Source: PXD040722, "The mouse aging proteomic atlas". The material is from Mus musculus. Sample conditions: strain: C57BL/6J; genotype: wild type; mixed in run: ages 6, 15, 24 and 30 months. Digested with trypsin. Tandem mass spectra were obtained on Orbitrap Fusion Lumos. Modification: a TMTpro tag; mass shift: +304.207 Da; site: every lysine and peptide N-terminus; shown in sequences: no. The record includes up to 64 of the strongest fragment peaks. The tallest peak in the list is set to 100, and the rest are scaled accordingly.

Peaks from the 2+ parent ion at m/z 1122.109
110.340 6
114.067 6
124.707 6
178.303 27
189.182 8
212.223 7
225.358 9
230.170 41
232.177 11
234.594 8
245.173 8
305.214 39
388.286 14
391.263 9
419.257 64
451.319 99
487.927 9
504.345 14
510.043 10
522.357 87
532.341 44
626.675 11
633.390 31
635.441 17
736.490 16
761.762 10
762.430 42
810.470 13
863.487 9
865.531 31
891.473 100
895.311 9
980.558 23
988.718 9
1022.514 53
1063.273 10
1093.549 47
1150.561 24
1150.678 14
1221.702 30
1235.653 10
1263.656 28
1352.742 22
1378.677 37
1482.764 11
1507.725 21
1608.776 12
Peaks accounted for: y1 = 451.319; y2 = 522.357; y3 = 635.441; y4 = 736.490; y5 = 865.531; y6 = 980.558; y9 = 1221.702; y10 = 1352.742; b1 = 419.257; b2 = 532.341; b3 = 633.390; b4 = 762.430; b5 = 891.473; b6 = 1022.514; b7 = 1093.549; b9 = 1263.656; b10 = 1378.677; b11 = 1507.725; b12 = 1608.776; a1 = 391.263; a2 = 504.345; cleaved tag = 305.214
Interpretation: NLTEEMAGLDETIAK
Confidence: confident
Not ruled out: nothing close
Modified residues: only the fixed ones | Calculated mass: 2242.2012 Da | Share of listed intensity explained: 74% | Backbone bonds with an ion: 13 of 14 | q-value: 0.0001 | Residues whose order the peaks leave open: G8-L9